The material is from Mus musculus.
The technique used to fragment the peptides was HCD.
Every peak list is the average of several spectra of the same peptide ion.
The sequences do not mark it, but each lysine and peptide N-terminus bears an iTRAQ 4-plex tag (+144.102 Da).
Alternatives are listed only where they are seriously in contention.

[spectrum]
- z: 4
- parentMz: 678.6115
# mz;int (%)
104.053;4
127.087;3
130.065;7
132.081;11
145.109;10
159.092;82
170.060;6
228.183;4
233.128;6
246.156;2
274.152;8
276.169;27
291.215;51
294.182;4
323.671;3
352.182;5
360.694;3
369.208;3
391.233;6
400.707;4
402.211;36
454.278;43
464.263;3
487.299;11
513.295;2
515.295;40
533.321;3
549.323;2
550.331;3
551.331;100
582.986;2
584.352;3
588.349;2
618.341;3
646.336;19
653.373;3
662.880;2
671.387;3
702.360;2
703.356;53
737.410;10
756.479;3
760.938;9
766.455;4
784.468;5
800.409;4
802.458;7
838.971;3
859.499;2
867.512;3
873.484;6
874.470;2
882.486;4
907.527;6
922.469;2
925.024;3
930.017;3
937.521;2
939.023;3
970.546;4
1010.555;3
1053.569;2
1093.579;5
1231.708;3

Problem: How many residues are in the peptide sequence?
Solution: 19 residues long.

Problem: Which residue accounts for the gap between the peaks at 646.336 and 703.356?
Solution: Spacing 57.020 -> glycine (G), residue mass 57.021.

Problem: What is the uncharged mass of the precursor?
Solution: 2710.417 Da [(m/z − 1.00728) × 4].

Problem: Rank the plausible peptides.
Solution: {"EQIMGPPIT(+79.97)PVKDSLWPYK": "99%"}

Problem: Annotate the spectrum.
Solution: 291.22 -> y1 | 454.28 -> y2 | 551.33 -> y3 | 276.17 -> y3^2+ | 737.41 -> y4 | 369.21 -> y4^2+ | 937.52 -> y6 | 662.88 -> y8^2+ | 760.94 -> y10^2+ | 274.15 -> b1 | 402.21 -> b2 | 515.30 -> b3 | 646.34 -> b4 | 703.36 -> b5 | 800.41 -> b6 | 1010.56 -> b8 | 533.32 -> y3-H2O | 360.69 -> y4-NH3^2+ | 802.46 -> y11-H3PO4^2+ | 907.53 -> y13-H3PO4^2+ | 1093.58 -> b9-H3PO4 | 838.97 -> b13-H3PO4^2+ | 882.49 -> b14-H3PO4^2+ | 922.47 -> b14-H2O^2+ | 939.02 -> b15-H3PO4^2+ | 246.16 -> a1 | 487.30 -> a3 | 618.34 -> a4 | 584.35 -> internal PVKD | 588.35 -> internal KDSL | 671.39 -> internal PVKDS | 784.47 -> internal PVKDSL | 104.05 -> immonium M | 159.09 -> immonium W | 145.11 -> whole tag